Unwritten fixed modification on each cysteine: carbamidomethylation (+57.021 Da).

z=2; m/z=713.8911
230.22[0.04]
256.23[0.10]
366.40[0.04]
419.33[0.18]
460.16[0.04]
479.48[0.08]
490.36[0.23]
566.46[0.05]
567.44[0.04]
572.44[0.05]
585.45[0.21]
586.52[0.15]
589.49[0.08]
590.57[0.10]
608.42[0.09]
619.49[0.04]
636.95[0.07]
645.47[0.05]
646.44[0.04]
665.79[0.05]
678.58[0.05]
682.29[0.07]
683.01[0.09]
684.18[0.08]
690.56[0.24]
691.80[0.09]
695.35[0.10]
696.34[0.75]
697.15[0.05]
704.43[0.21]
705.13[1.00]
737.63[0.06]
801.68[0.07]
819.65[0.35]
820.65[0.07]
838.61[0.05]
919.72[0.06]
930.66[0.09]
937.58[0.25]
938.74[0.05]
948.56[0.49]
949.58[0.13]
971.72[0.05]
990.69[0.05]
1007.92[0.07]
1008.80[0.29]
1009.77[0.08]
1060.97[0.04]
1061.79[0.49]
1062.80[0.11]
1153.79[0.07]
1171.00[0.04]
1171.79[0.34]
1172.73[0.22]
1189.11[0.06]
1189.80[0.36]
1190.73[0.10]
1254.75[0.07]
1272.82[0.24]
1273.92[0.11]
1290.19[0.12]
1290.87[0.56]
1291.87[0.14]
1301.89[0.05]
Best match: K[+8.0142]TQLEETVAYTK[+8.0142] (firm)
Modifications: a heavy SILAC label on K1 and a heavy SILAC label on K12 | Molecular formula: C50[13C]12H103N11[15N]4O22 | Mass error: -0.7 ppm | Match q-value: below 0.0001 | From protein: Uncharacterized protein (NWMN_1631, A0A0H3KH29) | Measured neutral mass: 1425.768 Da
Labelled peaks: 705.13 [prec-H2O^2] | 1290.87 [y11] | 1061.79 [y9] | 948.56 [y8] | 1189.80 [y10] | 819.65 [y7] | 1171.79 [b10] | 1008.80 [b9] | 937.58 [b8] | 690.56 [y6] | 1272.82 [b11] | 490.36 [y4] | 1172.73 [b10 13C] | 419.33 [y3] | 1291.87 [y11 13C] | 949.58 [y8 13C] | 1273.92 [b11 13C] | 1062.80 [y9 13C] | 590.57 [b5-H2O] | 256.23 [y2] | 1190.73 [y10 13C] | 608.42 [b5] | 930.66 [y8-H2O] | 1009.77 [b9 13C] | 479.48 [b4] | 589.49 [y5] | 801.68 [y7-H2O] | 1153.79 [b10-H2O] | 1254.75 [b11-H2O] | 919.72 [b8-H2O] | 737.63 [b6] | 838.61 [b7] | 572.44 [y5-NH3] | 990.69 [b9-H2O] | 938.74 [b8 13C] | 366.40 [b3]

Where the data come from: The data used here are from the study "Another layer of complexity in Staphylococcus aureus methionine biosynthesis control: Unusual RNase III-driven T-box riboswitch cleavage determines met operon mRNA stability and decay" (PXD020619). The sample derives from Staphylococcus aureus subsp. aureus str. Newman. Proteins were cut into peptides with trypsin. Peptide fragmentation: CID. Fragment masses are of low resolution, good to about 0.5 m/z.